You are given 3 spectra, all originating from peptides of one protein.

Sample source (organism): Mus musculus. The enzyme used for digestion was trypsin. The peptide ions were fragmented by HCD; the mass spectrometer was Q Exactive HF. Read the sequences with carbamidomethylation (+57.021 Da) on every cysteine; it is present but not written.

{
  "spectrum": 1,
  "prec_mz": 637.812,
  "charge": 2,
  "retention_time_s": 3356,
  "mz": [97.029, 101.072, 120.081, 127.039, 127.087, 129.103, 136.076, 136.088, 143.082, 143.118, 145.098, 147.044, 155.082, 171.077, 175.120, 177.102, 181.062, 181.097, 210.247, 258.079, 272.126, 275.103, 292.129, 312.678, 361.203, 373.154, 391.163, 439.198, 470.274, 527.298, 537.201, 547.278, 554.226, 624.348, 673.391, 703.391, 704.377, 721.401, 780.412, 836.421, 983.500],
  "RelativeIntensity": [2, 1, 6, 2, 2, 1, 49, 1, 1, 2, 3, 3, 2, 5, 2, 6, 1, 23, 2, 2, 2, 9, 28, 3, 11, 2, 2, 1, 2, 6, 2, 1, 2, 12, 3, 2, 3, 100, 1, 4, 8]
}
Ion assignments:
| m/z | ion |
|---|---|
| 175.12 | y1 |
| 470.27 | y4 |
| 527.30 | y5 |
| 624.35 | y6 |
| 312.68 | y6²⁺ |
| 721.40 | y7 |
| 361.20 | y7²⁺ |
| 836.42 | y8 |
| 983.50 | y9 |
| 292.13 | b2 |
| 439.20 | b3 |
| 554.23 | b4 |
| 703.39 | y7-H2O |
| 704.38 | y7-NH3 |
| 547.28 | y10-H2O²⁺ |
| 275.10 | b2-NH3 |
| 537.20 | b4-NH3 |
| 127.09 | int PG-CO |
| 155.08 | int PG |
| 391.16 | int QFD |
| 101.07 | imm. Q |
| 120.08 | imm. F |
| 136.08 | imm. Y |
Peptide call: YQFDPPGPPTR
ID confidence: very high

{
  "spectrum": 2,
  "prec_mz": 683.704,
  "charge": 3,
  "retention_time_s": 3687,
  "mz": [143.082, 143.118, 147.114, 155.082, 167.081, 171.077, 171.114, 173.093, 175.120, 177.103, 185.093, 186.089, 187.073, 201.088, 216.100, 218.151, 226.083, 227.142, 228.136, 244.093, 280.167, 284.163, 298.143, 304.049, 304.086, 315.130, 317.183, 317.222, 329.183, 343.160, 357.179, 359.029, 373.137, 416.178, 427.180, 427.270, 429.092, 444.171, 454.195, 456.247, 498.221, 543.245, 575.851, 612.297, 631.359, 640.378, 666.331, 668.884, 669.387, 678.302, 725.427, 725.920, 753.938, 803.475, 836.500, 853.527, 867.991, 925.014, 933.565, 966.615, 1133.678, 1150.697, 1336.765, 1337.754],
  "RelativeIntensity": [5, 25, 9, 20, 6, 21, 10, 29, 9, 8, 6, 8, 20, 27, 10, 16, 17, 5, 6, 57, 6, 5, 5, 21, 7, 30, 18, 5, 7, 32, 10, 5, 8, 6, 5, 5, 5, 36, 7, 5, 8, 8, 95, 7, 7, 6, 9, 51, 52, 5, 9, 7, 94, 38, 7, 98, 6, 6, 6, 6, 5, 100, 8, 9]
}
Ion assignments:
| m/z | ion |
|---|---|
| 147.11 | y1 |
| 218.15 | y2 |
| 317.22 | y3 |
| 853.53 | y8 |
| 427.27 | y8²⁺ |
| 966.62 | y9 |
| 1150.70 | y11 |
| 575.85 | y11²⁺ |
| 640.38 | y12²⁺ |
| 1336.77 | y13 |
| 668.88 | y13²⁺ |
| 725.43 | y14²⁺ |
| 753.94 | y15²⁺ |
| 803.48 | y16²⁺ |
| 867.99 | y17²⁺ |
| 925.01 | y18²⁺ |
| 201.09 | b2 |
| 315.13 | b3 |
| 444.17 | b4 |
| 543.25 | b5 |
| 836.50 | y8-NH3 |
| 1133.68 | y11-NH3 |
| 173.09 | a2 |
| 416.18 | a4 |
| 143.12 | int GI-CO |
| 167.08 | int PS-H2O |
| 171.11 | int GI |
| 185.09 | int PS |
| 187.07 | int GE |
| 216.10 | int EN-CO |
| 226.08 | int EN-H2O |
| 228.14 | int GIG |
| 244.09 | int EN |
| 343.16 | int NEV |
| 357.18 | int GIGE |
| 373.14 | int ENE |
| 669.39 | y13²⁺ M+1 |
Peptide call: AENEVGIGEPSLPSRPVVAK
ID confidence: very high

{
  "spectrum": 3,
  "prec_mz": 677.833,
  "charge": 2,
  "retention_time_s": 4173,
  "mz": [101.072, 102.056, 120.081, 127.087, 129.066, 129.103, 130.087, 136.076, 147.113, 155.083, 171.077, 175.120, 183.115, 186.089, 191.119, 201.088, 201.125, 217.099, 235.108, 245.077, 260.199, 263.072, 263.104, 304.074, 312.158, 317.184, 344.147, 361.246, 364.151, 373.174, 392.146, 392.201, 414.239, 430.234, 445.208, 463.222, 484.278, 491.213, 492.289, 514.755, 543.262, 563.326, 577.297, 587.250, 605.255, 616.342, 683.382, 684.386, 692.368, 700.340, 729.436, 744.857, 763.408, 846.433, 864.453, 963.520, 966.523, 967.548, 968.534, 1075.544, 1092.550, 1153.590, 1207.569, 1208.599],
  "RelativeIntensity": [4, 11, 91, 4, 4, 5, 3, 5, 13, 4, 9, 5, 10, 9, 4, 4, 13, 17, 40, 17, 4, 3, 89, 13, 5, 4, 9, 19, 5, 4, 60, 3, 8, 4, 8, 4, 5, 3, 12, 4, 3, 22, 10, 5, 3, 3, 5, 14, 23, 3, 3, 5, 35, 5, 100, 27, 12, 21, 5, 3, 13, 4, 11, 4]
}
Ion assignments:
| m/z | ion |
|---|---|
| 147.11 | y1 |
| 260.20 | y2 |
| 361.25 | y3 |
| 492.29 | y4 |
| 563.33 | y5 |
| 692.37 | y6 |
| 763.41 | y7 |
| 864.45 | y8 |
| 963.52 | y9 |
| 1092.55 | y10 |
| 263.10 | b2 |
| 392.15 | b3 |
| 491.21 | b4 |
| 129.10 | y1-H2O |
| 130.09 | y1-NH3 |
| 846.43 | y8-H2O |
| 1075.54 | y10-NH3 |
| 235.11 | a2 |
| 364.15 | a3 |
| 463.22 | a4 |
| 183.12 | int VT-H2O |
| 201.09 | int AE |
| 201.13 | int VT |
| 245.08 | int DE |
| 344.15 | int DEV |
| 373.17 | int TAEA |
| 102.06 | imm. E |
| 120.08 | imm. F |
Peptide call: FDEVTAEAMTLK
ID confidence: very high

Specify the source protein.
Titin (Ttn, A2ASS6).